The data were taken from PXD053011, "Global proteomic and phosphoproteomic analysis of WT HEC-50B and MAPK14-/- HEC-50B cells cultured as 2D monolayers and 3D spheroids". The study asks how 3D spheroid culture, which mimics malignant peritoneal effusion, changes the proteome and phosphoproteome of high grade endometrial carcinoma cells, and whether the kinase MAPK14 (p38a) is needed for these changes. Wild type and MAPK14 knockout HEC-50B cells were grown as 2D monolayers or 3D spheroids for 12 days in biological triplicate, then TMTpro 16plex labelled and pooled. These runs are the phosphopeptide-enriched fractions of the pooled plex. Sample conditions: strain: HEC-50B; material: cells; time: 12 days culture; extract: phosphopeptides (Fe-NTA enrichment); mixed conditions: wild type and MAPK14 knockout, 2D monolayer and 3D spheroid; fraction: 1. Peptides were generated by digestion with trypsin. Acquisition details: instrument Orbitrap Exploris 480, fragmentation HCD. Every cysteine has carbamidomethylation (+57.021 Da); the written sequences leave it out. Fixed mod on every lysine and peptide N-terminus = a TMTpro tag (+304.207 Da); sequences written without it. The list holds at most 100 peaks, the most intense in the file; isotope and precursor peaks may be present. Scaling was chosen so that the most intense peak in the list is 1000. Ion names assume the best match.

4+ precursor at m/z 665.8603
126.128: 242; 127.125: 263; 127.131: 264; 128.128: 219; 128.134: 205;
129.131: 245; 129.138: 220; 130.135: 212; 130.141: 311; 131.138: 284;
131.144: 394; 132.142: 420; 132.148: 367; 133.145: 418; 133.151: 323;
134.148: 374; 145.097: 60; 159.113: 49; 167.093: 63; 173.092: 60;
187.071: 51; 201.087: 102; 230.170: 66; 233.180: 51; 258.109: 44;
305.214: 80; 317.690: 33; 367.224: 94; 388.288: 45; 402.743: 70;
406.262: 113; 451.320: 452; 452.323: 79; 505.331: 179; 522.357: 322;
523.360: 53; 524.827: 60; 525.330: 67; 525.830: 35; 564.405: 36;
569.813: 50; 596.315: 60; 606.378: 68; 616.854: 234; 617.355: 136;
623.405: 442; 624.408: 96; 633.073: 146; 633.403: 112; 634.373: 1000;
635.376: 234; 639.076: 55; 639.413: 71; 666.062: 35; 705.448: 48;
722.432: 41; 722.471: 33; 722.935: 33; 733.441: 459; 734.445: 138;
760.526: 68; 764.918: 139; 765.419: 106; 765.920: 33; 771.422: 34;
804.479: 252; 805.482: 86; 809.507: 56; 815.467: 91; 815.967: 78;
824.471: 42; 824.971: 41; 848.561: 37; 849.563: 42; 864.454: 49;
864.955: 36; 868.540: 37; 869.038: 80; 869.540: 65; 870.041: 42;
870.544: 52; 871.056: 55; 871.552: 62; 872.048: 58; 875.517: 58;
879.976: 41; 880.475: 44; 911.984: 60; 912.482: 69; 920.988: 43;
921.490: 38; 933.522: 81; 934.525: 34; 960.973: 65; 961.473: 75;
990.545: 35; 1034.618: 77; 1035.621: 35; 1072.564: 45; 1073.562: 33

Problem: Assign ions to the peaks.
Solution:
451.320 → y1
522.357 → y2
623.405 → y3
722.471 → y4
809.507 → y5
1034.618 → y7
771.422 → y11++
864.454 → y13++
406.262 → b1
505.331 → b2
634.373 → b3
733.441 → b4
804.479 → b5
933.522 → b6
990.545 → b7
705.448 → y4-NH3
722.432 → y11-H3PO4++
815.467 → y13-H3PO4++
764.918 → b12-H3PO4++
920.988 → b15-H3PO4++
960.973 → b15-H2O++
606.378 → a3
145.097 → internal TA-CO
173.092 → internal TA
187.071 → internal EG
201.087 → internal AE
258.109 → internal AEG
305.214 → cleaved tag
126.128 → reporter
127.125 → reporter
127.131 → reporter
128.128 → reporter
128.134 → reporter
129.131 → reporter
129.138 → reporter
130.135 → reporter
130.141 → reporter
131.138 → reporter
131.144 → reporter
132.142 → reporter
132.148 → reporter
133.145 → reporter
133.151 → reporter
134.148 → reporter
452.323 → y1 isotope
523.360 → y2 isotope
624.408 → y3 isotope
635.376 → b3 isotope
722.935 → y11-H3PO4++ isotope
734.445 → b4 isotope
765.419 → b12-H3PO4++ isotope
765.920 → b12-H3PO4++ 2nd isotope
805.482 → b5 isotope
815.967 → y13-H3PO4++ isotope
864.955 → y13++ isotope
921.490 → b15-H3PO4++ isotope
934.525 → b6 isotope
961.473 → b15-H2O++ isotope
1035.621 → y7 isotope

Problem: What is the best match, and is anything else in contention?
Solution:
- TVEVAEGEAVRT[Phospho]PQSVTAK, 0.99

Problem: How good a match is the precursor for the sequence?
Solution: Expected m/z 665.8593; deviation +1.6 ppm.

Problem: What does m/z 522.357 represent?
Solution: The annotation at m/z 522.357 is y2, which stands for the last 2 residues (AK), charge 1+.